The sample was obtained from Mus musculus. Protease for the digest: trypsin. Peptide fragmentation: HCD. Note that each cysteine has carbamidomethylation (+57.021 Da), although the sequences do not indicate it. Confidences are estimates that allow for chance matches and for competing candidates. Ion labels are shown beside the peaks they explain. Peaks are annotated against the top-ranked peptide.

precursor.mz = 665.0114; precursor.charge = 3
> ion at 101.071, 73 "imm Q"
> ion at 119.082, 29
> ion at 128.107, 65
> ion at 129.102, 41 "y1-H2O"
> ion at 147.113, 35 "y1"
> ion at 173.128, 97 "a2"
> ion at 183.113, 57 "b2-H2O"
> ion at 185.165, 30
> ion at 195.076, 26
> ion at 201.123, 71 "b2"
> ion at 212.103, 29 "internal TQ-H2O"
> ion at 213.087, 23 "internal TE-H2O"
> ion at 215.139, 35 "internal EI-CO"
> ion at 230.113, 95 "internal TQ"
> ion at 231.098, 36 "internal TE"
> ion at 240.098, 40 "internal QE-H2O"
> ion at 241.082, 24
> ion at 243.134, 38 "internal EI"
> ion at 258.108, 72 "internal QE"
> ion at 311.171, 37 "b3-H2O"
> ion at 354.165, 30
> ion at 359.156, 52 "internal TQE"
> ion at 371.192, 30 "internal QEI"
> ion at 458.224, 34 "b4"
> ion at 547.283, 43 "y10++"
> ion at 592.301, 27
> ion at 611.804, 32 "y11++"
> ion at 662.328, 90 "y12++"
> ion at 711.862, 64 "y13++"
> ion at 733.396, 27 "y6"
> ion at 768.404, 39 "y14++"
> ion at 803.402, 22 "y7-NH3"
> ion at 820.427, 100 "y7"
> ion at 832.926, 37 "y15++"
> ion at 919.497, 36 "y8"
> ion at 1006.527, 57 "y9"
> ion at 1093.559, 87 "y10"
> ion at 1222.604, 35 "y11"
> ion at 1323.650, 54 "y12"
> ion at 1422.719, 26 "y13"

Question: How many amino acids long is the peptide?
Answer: 18 residues long.

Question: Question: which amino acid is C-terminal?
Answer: Lysine (K)

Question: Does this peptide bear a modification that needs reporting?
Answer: No, there is none to report.

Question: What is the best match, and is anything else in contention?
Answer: VTQEIVTESSVSSRQSQK 0.99

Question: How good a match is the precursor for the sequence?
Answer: Error 0.0 ppm vs. calculated m/z 665.0114.

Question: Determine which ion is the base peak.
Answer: That peak, m/z 820.427, is y7: the last 7 residues (SSRQSQK), charge 1+.

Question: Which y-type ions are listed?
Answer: y1, y6, y7, y8, y9, y10, y11, y12, y13, y14 and y15.